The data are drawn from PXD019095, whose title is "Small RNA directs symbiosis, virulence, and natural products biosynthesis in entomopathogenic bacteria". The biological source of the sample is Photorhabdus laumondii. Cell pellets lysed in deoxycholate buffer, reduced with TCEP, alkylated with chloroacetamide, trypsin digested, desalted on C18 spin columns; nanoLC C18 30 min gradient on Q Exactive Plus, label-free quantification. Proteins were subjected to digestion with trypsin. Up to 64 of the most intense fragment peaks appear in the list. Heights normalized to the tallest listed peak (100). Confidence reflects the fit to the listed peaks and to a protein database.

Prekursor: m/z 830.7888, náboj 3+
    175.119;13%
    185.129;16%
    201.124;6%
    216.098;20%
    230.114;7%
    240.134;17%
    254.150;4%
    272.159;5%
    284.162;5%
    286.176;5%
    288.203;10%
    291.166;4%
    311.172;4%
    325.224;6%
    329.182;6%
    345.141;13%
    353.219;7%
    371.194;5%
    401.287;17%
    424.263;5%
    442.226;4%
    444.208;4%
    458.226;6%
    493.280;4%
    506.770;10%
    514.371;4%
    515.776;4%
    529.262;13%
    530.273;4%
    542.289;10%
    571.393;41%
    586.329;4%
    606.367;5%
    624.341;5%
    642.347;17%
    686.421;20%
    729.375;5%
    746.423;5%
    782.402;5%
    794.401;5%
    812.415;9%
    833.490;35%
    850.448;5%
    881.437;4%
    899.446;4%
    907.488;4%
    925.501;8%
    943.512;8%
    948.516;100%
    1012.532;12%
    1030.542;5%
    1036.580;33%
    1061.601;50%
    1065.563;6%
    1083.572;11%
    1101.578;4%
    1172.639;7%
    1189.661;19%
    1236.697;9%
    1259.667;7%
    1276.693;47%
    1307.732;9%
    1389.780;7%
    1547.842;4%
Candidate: AITQDISTLSAISQIDFDGIILR
Est. probability: 0.99
Other possibilities: none
PTMs: none; Formula: C110H184N28O37; Precursor mass error: +2.7 ppm; Cleavages seen: 19 of 22; Observed mass: 2489.345 Da; Order not shown by the fragments: A1-I2, Q4-D5, T8-L9
Peaks accounted for:
175.119  y1
185.129  b2
201.124  int. IS
216.098  int. SQ
230.114  int. TQ
254.150  int. LSA-H2O
272.159  int. LSA
286.176  b3
288.203  y2
311.172  int. ISQ-H2O
329.182  int. ISQ
345.141  int. TQD
401.287  y3
444.208  int. QDIS
458.226  int. ITQD
514.371  y4
529.262  b5
530.273  b5 13C
571.393  y5
586.329  y10-H2O++
624.341  b6-H2O
642.347  b6
686.421  y6
729.375  b7
812.415  b8-H2O
833.490  y7
925.501  b9-H2O
943.512  b9
948.516  y8
1012.532  b10-H2O
1030.542  b10
1061.601  y9
1083.572  b11-H2O
1101.578  b11
1172.639  y10-NH3
1189.661  y10
1259.667  y11-NH3
1276.693  y11
1389.780  y12
1547.842  y14